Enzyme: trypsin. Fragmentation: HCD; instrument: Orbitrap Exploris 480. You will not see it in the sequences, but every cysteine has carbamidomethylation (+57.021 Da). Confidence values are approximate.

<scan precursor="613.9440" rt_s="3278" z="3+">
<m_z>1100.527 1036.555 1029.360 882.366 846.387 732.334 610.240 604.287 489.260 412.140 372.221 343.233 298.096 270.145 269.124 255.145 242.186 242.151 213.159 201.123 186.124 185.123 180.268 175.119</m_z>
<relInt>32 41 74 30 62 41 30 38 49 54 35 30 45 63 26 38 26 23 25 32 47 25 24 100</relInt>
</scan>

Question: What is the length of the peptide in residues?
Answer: 15 residues long.

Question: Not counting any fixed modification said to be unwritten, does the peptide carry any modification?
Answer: None to report.

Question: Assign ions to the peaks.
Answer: 175.119 is y1 +R | 489.260 is y3 +QW | 604.287 is y4 +D | 732.334 is y5 +Q | 846.387 is y6 +N | 298.096 is b2 +CH | 412.140 is b3 +N | 610.240 is b5 +PT

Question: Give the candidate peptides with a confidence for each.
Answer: CHNPTGVDLNQDQWR
Certainty: near certain
Alternative assignments: none in contention

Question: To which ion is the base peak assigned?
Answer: The signal at m/z 175.119 is annotated y1: the last residue (R), charge 1+.

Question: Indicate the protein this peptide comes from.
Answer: Tyrosine aminotransferase, tyrosine-repressible, PLP-dependent (tyrB, Q1LDI7), residues 181 to 195.

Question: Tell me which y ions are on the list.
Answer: y1, y3, y4, y5 and y6.

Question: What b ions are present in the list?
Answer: b2, b3 and b5.